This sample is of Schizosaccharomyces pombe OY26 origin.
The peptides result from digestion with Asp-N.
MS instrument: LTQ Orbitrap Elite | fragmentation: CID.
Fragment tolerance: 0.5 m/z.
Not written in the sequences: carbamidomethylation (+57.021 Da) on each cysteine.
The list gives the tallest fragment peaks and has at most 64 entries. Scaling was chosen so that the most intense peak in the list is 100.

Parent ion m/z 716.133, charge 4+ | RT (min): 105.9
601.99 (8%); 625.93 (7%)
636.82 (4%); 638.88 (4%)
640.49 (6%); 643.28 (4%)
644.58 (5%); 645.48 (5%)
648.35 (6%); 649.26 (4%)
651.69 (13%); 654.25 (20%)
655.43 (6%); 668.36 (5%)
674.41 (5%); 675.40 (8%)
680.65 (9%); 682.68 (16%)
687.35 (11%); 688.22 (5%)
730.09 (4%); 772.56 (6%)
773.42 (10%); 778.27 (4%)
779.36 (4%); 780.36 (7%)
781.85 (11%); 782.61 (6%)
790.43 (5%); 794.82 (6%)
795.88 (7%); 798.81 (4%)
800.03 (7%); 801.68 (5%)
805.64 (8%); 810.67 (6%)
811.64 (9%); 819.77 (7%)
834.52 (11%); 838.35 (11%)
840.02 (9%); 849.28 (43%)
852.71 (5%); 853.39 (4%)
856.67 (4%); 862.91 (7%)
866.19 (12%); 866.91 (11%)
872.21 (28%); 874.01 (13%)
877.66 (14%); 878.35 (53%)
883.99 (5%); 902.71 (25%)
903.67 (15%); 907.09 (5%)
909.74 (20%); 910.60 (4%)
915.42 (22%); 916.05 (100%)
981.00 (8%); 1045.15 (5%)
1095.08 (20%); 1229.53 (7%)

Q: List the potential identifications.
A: DETGHIKLFNKFPFEGVEVKDISLV
P(correct): 0.98

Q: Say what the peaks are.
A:
b17^3+: 654.25
y6: 674.41
y7: 773.42
b14^2+: 838.35
b8-NH3: 877.66
y8 or b15^2+: 902.71
b17^2+: 981.00
b18^2+: 1045.15

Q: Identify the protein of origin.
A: Small ribosomal subunit protein uS7B (rps502, Q9P3T6), residues 13 to 37.